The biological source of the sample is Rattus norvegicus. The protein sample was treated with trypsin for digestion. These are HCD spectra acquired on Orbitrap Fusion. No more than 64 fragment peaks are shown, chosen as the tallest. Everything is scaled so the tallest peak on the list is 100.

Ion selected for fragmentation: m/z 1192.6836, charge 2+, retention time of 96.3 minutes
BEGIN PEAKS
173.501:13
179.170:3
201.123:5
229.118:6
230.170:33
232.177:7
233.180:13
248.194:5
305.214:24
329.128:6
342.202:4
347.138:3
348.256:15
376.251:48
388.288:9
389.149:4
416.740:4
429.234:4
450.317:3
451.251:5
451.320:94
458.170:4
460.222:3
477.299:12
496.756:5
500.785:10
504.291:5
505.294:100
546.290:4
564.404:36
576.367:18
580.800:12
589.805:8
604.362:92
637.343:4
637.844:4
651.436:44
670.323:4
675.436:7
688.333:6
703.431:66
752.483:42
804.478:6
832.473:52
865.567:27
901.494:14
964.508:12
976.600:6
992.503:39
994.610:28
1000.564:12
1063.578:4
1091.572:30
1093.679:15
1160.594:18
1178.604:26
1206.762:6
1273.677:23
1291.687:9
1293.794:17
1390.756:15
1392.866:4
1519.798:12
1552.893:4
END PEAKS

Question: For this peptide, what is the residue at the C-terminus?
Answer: The residue is lysine (K).

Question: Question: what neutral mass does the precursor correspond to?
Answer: It is 2383.353 Da, since (m/z − 1.00728) × 2 gives that value.

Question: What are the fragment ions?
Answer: b2 (505.294) | y1 (451.320) | b3 (604.362) | b4 (703.431) | b5 (832.473) | b1 (376.251) | y3 (651.436) | y4 (752.483) | b6 (992.503) | y2 (564.404) | b7 (1091.572) | y6 (994.610) | y5 (865.567) | b8 (1178.604) | tag ion (305.214) | b9-H2O (1273.677) | b8-H2O (1160.594) | a3 (576.367) | y9 (1293.794) | b10 (1390.756) | a1 (348.256) | y7 (1093.679) | a6 (964.508) | a2 (477.299) | b11 (1519.798) | b9 (1291.687) | a4 (675.436) | int C[Carbamidomethyl]VS-H2O (329.128) | y6-H2O (976.600) | int EV (229.118) | a5 (804.478) | y8 (1206.762) | int SL (201.123) | int VEC[Carbamidomethyl] (389.149) | a7 (1063.578) | y10 (1392.866) | y11 (1552.893) | int LVE (342.202) | int SLVE (429.234) | int C[Carbamidomethyl]VS (347.138) | int C[Carbamidomethyl]VSL (460.222)

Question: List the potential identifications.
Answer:
1. [TMTpro]-AEVVEC[Carbamidomethyl]VSLVELTSLK[TMTpro] | 99%